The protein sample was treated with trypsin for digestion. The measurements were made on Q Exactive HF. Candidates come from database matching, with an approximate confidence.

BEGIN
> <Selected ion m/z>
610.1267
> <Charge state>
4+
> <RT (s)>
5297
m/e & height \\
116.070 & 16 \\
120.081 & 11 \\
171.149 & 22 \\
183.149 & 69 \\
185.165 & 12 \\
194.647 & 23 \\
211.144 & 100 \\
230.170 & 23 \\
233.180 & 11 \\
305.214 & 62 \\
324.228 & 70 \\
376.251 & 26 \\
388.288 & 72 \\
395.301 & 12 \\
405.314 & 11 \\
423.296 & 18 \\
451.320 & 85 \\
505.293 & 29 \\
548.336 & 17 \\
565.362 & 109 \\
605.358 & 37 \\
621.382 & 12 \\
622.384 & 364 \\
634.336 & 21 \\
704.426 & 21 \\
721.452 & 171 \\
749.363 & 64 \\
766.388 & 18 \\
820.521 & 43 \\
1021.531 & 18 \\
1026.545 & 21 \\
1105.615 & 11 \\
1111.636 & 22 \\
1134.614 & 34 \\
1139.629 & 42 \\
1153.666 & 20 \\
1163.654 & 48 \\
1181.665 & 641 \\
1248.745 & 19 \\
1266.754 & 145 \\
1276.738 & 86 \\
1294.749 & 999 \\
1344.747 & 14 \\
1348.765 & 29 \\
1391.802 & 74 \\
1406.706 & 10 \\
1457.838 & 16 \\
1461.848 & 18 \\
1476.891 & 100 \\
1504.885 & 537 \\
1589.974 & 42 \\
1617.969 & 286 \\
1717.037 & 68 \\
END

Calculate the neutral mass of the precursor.
2436.478 Da, where the mass equals 4 times (m/z − 1.00728).

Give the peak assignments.
m/z 1294.749: b6
m/z 1181.665: b5
m/z 1504.885: b8
m/z 622.384: y3
m/z 1617.969: b9
m/z 721.452: y4
m/z 1266.754: a6
m/z 565.362: y2
m/z 211.144: internal-IP
m/z 1476.891: a8
m/z 1276.738: b6-H2O
m/z 451.320: y1
m/z 1391.802: b7
m/z 324.228: internal-IPL
m/z 183.149: internal-IP-CO
m/z 1717.037: b10
m/z 749.363: b4
m/z 305.214: whole tag
m/z 1163.654: b5-H2O
m/z 820.521: y5
m/z 1589.974: a9
m/z 605.358: y3-NH3
m/z 505.293: b2
m/z 376.251: b1
m/z 634.336: b3
m/z 704.426: y4-NH3
m/z 1153.666: a5
m/z 423.296: internal-PLLV
m/z 548.336: y2-NH3

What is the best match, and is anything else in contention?
[TMTpro]-AEEDK[TMTpro]IPLLVVGNK[TMTpro]
Assignment confidence: confident
Competing matches: none

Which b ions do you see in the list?
b1, b2, b3, b4, b5, b6, b7, b8, b9 and b10.

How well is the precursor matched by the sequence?
The m/z should be 610.1266 in theory, so the error is +0.1 ppm.

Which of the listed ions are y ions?
y1, y2, y3, y4 and y5.

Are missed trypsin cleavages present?
1, located after K5.